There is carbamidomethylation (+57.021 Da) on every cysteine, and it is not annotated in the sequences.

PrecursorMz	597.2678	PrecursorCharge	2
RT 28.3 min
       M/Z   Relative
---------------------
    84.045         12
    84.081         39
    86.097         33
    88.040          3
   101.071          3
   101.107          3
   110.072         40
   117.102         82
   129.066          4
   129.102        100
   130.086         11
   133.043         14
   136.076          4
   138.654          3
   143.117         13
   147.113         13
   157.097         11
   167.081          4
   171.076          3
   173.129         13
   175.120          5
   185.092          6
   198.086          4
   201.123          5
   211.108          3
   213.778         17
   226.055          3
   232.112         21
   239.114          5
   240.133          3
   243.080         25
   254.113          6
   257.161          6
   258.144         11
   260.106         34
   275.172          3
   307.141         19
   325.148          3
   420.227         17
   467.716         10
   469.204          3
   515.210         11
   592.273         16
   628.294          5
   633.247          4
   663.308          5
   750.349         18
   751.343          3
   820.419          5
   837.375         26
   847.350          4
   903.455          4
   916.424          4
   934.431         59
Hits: {"VCPSSAGDLCK": 0.99}
Mods: only the fixed ones | Elemental formula: C47H80N14O18S2 | Calculated mass: 1192.5216 Da | Error: -0.5 ppm | Explained intensity: 58% | Bond coverage: 8 of 10 | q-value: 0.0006 | Protein: ZP domain-containing protein (DPMN_046899, A0A9D4I2N2) | Measured neutral mass: 1192.521 Da | Order not fixed by the main ion series: V1-C2, G7-D8
Marked peaks: 147.113 y1, 307.141 y2, 420.227 y3, 592.273 y5, 663.308 y6, 750.349 y7, 837.375 y8, 934.431 y9, 467.716 y9++, 260.106 b2, 129.102 y1-H2O, 130.086 y1-NH3, 916.424 y9-H2O, 232.112 a2, 515.210 int. PSSAGD, 84.081 imm. K-NH3, 86.097 imm. L/I, 88.040 imm. D, 101.107 imm. K, 133.043 imm. C(cam)

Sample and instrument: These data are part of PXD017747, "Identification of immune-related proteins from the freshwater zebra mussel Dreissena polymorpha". The origin of the sample is Dreissena polymorpha. Protein digestion was performed with trypsin. Note that the instrument was Q Exactive HF.